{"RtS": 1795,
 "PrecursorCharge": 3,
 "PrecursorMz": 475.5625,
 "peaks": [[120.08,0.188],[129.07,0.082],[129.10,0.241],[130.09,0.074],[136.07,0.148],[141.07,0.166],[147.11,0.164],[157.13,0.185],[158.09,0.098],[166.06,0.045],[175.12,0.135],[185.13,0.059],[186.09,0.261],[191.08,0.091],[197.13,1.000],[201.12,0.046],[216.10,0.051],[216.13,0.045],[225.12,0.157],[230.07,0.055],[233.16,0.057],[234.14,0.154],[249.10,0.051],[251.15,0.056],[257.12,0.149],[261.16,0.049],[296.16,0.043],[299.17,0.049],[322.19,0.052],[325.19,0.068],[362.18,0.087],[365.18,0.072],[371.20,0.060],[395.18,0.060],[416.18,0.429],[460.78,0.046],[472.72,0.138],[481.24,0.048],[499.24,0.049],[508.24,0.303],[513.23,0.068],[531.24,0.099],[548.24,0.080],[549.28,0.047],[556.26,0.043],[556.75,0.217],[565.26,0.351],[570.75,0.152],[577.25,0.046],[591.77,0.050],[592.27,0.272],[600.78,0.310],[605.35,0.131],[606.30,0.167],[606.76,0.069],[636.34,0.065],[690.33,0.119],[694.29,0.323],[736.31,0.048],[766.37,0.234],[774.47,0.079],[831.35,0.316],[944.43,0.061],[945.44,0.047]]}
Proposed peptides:
1. (-17.03)-QLANALHYC(+57.02)HSK [99%]
Formula: C62H93N19O18S | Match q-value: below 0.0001 | From protein: Aurora kinase (air-1, G5EDL3) | Protein positions: 152-163 | Precursor neutral mass: 1423.666 Da
Explained peaks:
y1-H2O: 129.10
y1-NH3: 130.09
immonium Y: 136.07
y1: 147.11
internal-LA-CO: 157.13
internal-AN-CO: 158.09
internal-LA: 185.13
internal-AN: 186.09
a2: 197.13
y2-H2O: 216.13
b2: 225.12
y2: 234.14
internal-LH: 251.15
internal-ANA: 257.12
b3: 296.16
internal-LAN: 299.17
internal-ALH: 322.19
y3: 371.20
y6++: 416.18
y7++: 472.72
b5: 481.24
y8-H2O++: 499.24
y8++: 508.24
y4-H2O: 513.23
y4: 531.24
y9-H2O++: 556.26
y9-NH3++: 556.75
y9++: 565.26
y10-H2O++: 591.77
y10-NH3++: 592.27
y10++: 600.78
y5: 694.29
y6: 831.35
y7: 944.43

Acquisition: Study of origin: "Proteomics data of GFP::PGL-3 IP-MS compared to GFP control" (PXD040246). This sample is of Caenorhabditis elegans origin. Experimental condition: material: embryos; treatment: heat stress (26 °C); extract: GFP-Trap immunoprecipitation. enzyme=trypsin. For these measurements the instrument was Orbitrap Exploris 480 and fragmentation was done by HCD.